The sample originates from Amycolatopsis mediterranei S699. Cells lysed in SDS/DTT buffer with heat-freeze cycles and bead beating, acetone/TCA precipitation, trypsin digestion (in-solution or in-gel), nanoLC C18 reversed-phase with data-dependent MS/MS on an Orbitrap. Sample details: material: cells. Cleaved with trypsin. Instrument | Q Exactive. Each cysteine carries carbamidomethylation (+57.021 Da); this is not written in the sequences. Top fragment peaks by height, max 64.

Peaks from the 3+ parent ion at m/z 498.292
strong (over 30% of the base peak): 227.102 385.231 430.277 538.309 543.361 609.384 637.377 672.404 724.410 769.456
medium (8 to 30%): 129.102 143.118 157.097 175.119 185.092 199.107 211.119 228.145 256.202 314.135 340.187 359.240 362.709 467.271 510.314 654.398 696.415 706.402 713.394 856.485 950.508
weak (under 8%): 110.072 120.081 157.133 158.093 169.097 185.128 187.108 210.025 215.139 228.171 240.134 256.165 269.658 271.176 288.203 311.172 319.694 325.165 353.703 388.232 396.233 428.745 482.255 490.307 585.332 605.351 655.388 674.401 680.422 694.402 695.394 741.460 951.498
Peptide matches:
#1 ARPAAAVSPELAALR (almost certain, 99%)
Mods: none
Matched intensity: 87%
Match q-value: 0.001
Taxon: Amycolatopsis mediterranei
Measured neutral mass: 1491.854 Da
Termini: one end was not made by the enzyme
Order taken from the database: A1-R2, P3-A4
Interpreted peaks:
SP-CO internal: 157.097
LA-CO internal: 157.133
y1-NH3: 158.093
PA internal: 169.097
y1: 175.119
SP internal: 185.092
LA internal: 185.128
VS internal: 187.108
PE-CO internal: 199.107
b2-NH3: 211.119
PE internal: 227.102
b2: 228.145
PAA internal: 240.134
LAA internal: 256.165
b6++: 269.658
y2-NH3: 271.176
y2: 288.203
PAAA internal: 311.172
SPE internal: 314.135
PEL internal: 340.187
b8-H2O++: 353.703
y3: 359.240
b8++: 362.709
y7++: 385.231
b4: 396.233
y8++: 428.745
y4: 430.277
b5: 467.271
a6: 510.314
b6: 538.309
y5: 543.361
a7: 609.384
b7: 637.377
y6-H2O: 654.398
y6: 672.404
a8: 696.415
b8-H2O: 706.402
b8: 724.410
y7: 769.456
y8: 856.485
b10: 950.508